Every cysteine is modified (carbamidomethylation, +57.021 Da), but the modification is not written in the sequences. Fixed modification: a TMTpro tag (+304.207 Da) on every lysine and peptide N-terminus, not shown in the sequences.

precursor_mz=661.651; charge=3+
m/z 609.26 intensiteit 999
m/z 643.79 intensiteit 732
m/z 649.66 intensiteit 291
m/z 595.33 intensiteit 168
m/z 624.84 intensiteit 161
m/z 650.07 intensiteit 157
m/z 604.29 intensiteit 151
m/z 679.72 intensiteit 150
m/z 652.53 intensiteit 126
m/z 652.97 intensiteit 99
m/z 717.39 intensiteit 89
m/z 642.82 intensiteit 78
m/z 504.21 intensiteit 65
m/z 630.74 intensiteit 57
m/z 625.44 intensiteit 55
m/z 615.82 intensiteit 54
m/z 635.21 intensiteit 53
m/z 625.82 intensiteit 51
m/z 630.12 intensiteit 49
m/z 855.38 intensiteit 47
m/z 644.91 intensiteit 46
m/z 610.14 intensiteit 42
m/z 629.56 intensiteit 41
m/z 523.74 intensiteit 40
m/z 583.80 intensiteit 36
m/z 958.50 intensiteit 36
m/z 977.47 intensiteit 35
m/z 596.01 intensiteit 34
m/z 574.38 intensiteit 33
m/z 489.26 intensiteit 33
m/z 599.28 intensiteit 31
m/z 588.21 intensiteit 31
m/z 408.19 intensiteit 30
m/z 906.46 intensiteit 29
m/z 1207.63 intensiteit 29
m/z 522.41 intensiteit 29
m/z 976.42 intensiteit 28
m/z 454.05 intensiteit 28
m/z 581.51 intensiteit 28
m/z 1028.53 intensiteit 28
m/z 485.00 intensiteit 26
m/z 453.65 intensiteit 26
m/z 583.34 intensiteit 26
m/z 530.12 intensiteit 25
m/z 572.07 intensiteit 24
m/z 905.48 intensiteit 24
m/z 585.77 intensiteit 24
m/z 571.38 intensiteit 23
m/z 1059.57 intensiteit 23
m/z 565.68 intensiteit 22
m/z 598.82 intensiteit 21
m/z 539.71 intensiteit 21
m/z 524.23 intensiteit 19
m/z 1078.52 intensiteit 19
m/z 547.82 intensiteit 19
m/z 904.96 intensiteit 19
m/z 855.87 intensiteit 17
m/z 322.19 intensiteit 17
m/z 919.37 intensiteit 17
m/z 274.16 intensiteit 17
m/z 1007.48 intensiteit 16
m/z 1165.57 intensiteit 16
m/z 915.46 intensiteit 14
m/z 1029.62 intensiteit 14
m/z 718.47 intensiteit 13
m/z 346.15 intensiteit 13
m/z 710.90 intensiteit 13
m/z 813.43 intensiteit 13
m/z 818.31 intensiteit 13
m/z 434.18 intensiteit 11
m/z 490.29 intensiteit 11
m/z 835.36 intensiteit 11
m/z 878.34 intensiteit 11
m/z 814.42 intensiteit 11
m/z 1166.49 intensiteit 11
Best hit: SGPECATGTTGDDGVVR, highly likely
Chemical formula: C73[13C]7H132N22[15N]2O32S; Bond coverage: 5 of 16; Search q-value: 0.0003; Taxon: Streptomyces formicae; Neutral mass: 1981.931 Da; Order not shown by the fragments: S1-A6, G8-T9, G11-V15, V16-R17
What each peak is:
583.34 b9++
624.84 b10-H2O++
717.39 y7
718.47 y7 isotope
855.38 b15++
906.46 b6
976.42 y10
1165.57 b9
1166.49 b9 isotope

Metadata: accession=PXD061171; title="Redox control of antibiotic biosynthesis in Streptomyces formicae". The material is from Streptomyces formicae. Sample details: material: whole-cell biomass; medium: SFM agar; time: 5 days growth. Enzyme used for proteolysis: trypsin. MS2 spectra: CID, acquired on Orbitrap Eclipse. Low-resolution MS/MS; allow 0.5 m/z on fragment masses.